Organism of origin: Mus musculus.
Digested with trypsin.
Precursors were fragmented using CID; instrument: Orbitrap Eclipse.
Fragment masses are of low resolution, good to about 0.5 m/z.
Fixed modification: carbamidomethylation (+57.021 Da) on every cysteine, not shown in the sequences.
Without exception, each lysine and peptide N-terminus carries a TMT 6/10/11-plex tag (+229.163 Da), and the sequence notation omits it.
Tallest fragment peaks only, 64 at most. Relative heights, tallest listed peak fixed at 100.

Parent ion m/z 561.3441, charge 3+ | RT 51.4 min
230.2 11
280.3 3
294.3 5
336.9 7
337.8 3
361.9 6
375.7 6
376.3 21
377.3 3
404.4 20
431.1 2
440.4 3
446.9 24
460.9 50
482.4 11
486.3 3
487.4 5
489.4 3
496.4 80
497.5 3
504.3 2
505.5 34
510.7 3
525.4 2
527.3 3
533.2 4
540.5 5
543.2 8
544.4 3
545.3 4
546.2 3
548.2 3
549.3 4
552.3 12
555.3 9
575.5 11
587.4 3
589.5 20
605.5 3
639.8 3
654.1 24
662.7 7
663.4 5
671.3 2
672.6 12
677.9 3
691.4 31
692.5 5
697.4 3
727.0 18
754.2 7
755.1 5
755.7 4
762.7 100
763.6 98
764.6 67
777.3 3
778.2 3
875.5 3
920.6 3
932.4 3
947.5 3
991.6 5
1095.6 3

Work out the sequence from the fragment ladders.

Precursor m/z 561.3441 at 3+ works out to 1681.010 Da neutral mass.

With water plus a proton (19.018) as the starting point, the y ladder from the C-terminus reads:
y1 376.3: +357.3 = K(+229.16)
y2 505.5: +129.2 = E
y3 691.4: +185.9 = W
y4 762.7: +71.3 = A
y5 875.5: +112.8 = L/I
y7 1095.6: +220.1 = a gap that may be G + Y (this step gives no order)
Step from the last y ion to MH+: 586.4 = K(+229.16) with the terminal +229.16

Combined: K<220.1>LAWEK. These steps give only the mass of each gap. Read L as L or I.

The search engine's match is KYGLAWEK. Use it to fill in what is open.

YG accounts for the 220.1 gap (calc. 220.085).
Whole peptide: calculated 1681.017 Da, measured 1681.010.

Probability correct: 0.99
Annotation: 376.3 y1; 377.3 y1 isotope; 404.4 b3++; 460.9 b4++; 496.4 b5++; 505.5 y2; 589.5 b6++; 654.1 b7++; 691.4 y3; 692.5 y3 isotope; 762.7 y4; 875.5 y5; 920.6 b4; 1095.6 y7